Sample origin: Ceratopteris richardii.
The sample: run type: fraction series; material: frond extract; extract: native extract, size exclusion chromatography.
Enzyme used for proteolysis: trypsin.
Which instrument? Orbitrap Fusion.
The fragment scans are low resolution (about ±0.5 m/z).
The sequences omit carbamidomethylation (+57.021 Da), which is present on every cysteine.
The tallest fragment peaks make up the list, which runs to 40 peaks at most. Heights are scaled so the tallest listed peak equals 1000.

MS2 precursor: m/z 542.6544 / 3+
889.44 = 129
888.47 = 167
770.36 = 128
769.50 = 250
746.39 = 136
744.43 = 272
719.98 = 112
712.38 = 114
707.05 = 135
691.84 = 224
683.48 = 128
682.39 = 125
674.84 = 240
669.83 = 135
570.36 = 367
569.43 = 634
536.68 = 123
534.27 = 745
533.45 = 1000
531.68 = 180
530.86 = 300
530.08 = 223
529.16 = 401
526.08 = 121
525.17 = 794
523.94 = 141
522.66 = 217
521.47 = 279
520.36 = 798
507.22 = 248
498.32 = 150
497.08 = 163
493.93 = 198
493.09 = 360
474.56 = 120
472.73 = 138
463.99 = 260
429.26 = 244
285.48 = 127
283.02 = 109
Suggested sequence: KIVSSTGALSLPEVPK (highly likely, 90%)
Elemental formula: C73H128N18O23 | Precursor error: +0.9 ppm | Matched intensity: 34% | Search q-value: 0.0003
Identified fragments: 520.36 = b11-18^2, 569.43 = y5, 529.16 = b11^2, 744.43 = b8, 463.99 = b10-18^2, 769.50 = y7, 429.26 = b9^2, 691.84 = b14^2, 472.73 = b10^2, 770.36 = y7 M+1, 285.48 = y5^2, 682.39 = y6